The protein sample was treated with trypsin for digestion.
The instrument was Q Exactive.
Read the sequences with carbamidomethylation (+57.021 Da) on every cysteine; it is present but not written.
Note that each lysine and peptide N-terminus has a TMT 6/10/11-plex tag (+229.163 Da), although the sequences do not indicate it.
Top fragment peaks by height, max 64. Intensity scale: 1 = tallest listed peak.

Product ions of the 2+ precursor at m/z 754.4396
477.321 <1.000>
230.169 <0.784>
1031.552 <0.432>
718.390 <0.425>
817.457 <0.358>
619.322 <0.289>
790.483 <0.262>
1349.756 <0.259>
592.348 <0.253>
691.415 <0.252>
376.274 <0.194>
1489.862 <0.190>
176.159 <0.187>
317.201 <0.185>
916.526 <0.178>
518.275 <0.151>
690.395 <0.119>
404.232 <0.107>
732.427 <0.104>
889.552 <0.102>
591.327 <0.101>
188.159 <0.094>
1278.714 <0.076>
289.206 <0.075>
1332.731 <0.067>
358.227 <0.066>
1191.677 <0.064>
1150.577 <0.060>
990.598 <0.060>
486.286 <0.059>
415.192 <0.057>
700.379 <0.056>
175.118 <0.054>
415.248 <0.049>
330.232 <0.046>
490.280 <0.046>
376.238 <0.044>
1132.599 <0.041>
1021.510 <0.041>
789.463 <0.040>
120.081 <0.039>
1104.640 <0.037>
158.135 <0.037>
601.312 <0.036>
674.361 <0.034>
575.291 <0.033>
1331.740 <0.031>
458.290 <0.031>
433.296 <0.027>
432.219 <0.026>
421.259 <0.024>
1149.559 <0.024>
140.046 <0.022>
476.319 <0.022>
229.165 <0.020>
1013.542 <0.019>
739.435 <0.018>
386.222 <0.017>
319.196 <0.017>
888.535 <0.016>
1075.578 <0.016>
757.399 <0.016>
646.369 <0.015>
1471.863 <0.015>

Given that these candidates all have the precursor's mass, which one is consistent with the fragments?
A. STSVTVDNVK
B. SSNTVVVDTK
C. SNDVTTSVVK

SSNTVVVDTK (B). The b and y ion matches total 4 for A, 18 for B and 4 for C.

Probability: 99%
Peak identities: 376.27 y1 | 477.32 y2 | 592.35 y3 | 691.42 y4 | 790.48 y5 | 889.55 y6 | 990.60 y7 | 1104.64 y8 | 1191.68 y9 | 317.20 b1 | 404.23 b2 | 518.28 b3 | 619.32 b4 | 718.39 b5 | 817.46 b6 | 916.53 b7 | 1031.55 b8 | 1132.60 b9 | 386.22 b2-H2O | 601.31 b4-H2O | 700.38 b5-H2O | 1013.54 b8-H2O | 289.21 a1 | 376.24 a2 | 490.28 a3 | 591.33 a4 | 690.40 a5 | 789.46 a6 | 888.54 a7 | 230.17 whole tag